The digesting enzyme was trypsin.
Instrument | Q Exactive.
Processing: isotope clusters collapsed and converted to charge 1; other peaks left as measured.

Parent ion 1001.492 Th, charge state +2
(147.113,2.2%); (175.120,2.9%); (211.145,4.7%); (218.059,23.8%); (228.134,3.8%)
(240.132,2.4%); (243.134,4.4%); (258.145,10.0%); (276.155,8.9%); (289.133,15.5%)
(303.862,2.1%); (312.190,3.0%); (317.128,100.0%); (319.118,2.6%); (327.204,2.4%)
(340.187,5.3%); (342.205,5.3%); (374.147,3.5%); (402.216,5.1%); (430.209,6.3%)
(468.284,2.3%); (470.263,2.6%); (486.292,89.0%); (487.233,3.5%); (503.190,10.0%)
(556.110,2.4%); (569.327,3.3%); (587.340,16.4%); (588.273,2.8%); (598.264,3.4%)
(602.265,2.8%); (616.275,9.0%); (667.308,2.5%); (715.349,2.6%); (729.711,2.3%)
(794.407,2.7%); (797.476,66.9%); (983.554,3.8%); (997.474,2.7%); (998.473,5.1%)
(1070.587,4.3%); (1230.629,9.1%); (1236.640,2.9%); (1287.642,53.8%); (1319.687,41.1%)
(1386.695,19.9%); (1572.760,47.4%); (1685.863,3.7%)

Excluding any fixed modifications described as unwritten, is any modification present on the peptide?
Yes, it is modified: carbamidomethylation on C1 and carbamidomethylation on C9.

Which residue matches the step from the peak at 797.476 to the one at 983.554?
With a residue mass of 186.079, tryptophan (W) matches the gap of 186.078.

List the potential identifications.
C[Carbamidomethyl]GVIGEVGC[Carbamidomethyl]SWPLTPIEK 99%

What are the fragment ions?
y1 at 147.113 | int PL at 211.145 | b2 at 218.059 | int IE at 243.134 | y2-H2O at 258.145 | y2 at 276.155 | a3 at 289.133 | int PLT at 312.190 | b3 at 317.128 | int GVIG at 327.204 | int PIE at 340.187 | a4 at 402.216 | b4 at 430.209 | y4-H2O at 468.284 | y4 at 486.292 | b5 at 487.233 | y5-H2O at 569.327 | y5 at 587.340 | b6-H2O at 598.264 | b6 at 616.275 | b7 at 715.349 | y7 at 797.476 | y8 at 983.554 | y9 at 1070.587 | y10 at 1230.629 | y11 at 1287.642 | y12 at 1386.695 | y14 at 1572.760 | y15 at 1685.863

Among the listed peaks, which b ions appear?
b2, b3, b4, b5, b6 and b7.

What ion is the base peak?
The peak at m/z 317.128 is the ion b3, which here means the first 3 residues (CGV), charge 1+.

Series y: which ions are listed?
y1, y2, y4, y5, y7, y8, y9, y10, y11, y12, y14 and y15.

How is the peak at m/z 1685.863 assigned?
You are looking at y15 at m/z 1685.863, which corresponds to the last 15 residues (IGEVGCSWPLTPIEK), charge 1+.